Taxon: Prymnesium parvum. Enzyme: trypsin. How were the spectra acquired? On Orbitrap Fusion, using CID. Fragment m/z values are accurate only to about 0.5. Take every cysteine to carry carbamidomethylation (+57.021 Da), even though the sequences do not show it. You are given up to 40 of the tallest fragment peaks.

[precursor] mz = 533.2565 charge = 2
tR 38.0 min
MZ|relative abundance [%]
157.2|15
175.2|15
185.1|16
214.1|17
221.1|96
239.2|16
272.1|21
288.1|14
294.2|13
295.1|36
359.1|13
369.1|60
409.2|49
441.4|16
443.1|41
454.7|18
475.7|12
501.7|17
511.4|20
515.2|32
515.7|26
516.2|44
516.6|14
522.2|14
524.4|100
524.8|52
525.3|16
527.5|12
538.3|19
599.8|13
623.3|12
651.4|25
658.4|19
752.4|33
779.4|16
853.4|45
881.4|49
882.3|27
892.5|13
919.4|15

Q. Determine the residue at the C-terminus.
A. The residue is lysine (K).

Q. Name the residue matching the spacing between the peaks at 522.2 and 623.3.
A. The separation is 101.1, consistent with threonine (T) at residue mass 101.0.

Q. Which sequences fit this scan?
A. ALEETIDM[+15.9949]K
Probability: 99%

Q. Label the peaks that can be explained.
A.
157.2: a2+
185.1: b2+
294.2: y2+
409.2: y3+
441.4: y7++
522.2: y4+
524.4: parent-H2O++
623.3: y5+
752.4: y6+
881.4: y7+
882.3: y7+ 13C
919.4: b8+